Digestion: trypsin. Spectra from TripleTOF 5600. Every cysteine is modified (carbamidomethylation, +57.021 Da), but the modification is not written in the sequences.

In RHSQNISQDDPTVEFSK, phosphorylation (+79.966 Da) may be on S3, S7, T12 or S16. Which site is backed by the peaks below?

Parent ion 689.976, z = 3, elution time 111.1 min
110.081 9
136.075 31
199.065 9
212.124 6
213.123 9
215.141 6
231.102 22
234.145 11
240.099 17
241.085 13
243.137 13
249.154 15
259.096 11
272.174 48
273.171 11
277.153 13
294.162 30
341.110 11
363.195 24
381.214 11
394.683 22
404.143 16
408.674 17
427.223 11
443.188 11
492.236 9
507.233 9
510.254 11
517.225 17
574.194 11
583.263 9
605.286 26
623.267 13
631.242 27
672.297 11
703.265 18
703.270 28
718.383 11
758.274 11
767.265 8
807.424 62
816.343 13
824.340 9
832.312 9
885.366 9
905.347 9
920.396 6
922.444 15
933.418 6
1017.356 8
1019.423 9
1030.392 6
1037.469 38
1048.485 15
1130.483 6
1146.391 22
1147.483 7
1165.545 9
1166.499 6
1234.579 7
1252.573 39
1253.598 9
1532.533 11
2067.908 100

Position of the modification: S3. Written out: RHS[+79.9663]QNISQDDPTVEFSK. Modification at S3 explains b6++ at 408.674, b5 at 703.265 and y11 at 1252.573; modification at S7 does not. The assignment to S3 agrees with y7 at 807.424, y9 at 1037.469 and y11 at 1252.573, while the assignment to T12 does not. Agreement with y7 at 807.424, y9 at 1037.469 and y11 at 1252.573 is found for S3 but not for S16.

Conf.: 0.99
Marked peaks: precursor 2067.908, y7 807.424, y11 1252.573, y9 1037.469, b2 294.162, b10++ 631.242, b5-H3PO4 605.286, b3-H3PO4 363.195, b5 703.265, b6++ 408.674, b9-H3PO4 1048.485, y8 922.444, b6 816.343, y2 234.145, y3 381.214, b7-H2O++ 443.188, y4 510.254, b6-H3PO4 718.383, b7-H2O 885.366, y4-H2O 492.236, y10++ 583.263, y10 1165.545, y11-H2O 1234.579